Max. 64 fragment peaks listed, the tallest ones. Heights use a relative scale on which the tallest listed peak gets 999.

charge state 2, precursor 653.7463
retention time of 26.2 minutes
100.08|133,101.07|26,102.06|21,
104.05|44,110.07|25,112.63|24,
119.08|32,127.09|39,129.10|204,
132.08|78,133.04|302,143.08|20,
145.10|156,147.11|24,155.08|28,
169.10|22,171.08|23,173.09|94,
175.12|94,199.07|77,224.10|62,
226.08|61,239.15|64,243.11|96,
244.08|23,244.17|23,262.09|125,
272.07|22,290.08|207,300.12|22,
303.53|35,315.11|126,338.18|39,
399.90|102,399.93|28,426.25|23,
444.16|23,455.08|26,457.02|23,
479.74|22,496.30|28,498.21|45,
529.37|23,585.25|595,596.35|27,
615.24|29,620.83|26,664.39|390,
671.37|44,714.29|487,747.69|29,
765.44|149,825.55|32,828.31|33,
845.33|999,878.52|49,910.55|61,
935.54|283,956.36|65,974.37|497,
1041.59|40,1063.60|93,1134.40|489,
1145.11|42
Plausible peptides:
#1 ATC(cam)EMESC(cam)YR (0.99)
Mods: carbamidomethylation on C3 and carbamidomethylation on C8; Chemical formula: C50H79N15O20S3; Monoisotopic mass: 1305.4788 Da; Error: -0.6 ppm; Explained intensity: 63%; Protein: LTD domain-containing protein (A0A5K4FB57); Residues whose order the peaks leave open: A1-T2
Fragment matches: 102.06 imm. E; 104.05 imm. M; 133.04 imm. C(cam); 145.10 a2+; 155.08 b2-H2O+; 173.09 b2+; 175.12 y1+; 244.08 int(TC(cam)-H2O); 262.09 int(TC(cam)); 272.07 int(C(cam)E-H2O); 290.08 int(C(cam)E); 315.11 b3-H2O+; 338.18 y2+; 444.16 b4-H2O+; 498.21 y3+; 585.25 y4+; 714.29 y5+; 828.31 y6-NH3+; 845.33 y6+; 956.36 y7-H2O+; 974.37 y7+; 1134.40 y8+

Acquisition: Organism of origin: Schistosoma mansoni. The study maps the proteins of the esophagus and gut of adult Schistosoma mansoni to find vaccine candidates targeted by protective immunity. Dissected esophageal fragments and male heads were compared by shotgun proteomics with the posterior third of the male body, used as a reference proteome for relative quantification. Sample details: material: esophageal fragment; time: adult, 45 days after mouse infection. Cleavage enzyme: trypsin.